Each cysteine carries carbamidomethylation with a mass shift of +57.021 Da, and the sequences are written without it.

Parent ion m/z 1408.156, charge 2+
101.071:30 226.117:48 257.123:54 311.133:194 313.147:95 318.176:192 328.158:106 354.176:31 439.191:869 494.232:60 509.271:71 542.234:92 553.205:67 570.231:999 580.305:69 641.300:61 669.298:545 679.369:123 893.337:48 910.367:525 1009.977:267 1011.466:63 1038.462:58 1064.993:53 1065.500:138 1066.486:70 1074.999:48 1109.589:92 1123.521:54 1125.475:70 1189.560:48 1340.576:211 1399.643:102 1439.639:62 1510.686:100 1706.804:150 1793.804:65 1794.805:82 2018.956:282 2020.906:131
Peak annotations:
318.176	y3
910.367	y8
1038.462	y9
1340.576	y12
1439.639	y13
1510.686	y14
1706.804	y16
2018.956	y19
1009.977	y19^2
311.133	b3
439.191	b4
570.231	b5
669.298	b6
893.337	y8-NH3
1064.993	y20-H2O^2
1065.500	y20-NH3^2
553.205	b5-NH3
542.234	a5
641.300	a6
1399.643	parent-NH3^2
226.117	internal-QP
257.123	internal-QQ
313.147	internal-PQS
328.158	internal-AQQ
354.176	internal-QPQ
509.271	internal-PQSPV
580.305	internal-PQSPVA
101.071	imm(Q)
Assignment: (-17.03)-QAQQMVQPQSPVAVSQSKPGCYDNGK
Conf.: probable
Formula: C118H187N35O41S2
Intensity explained: 86%
Bonds covered: 12 of 25
Protein: Fibronectin (FN1, P02751)
Taxon: Homo sapiens
Precursor neutral mass: 2814.297 Da

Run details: Material from Homo sapiens was analysed. Peptides were generated by digestion with trypsin. MS2 fragmentation method: HCD.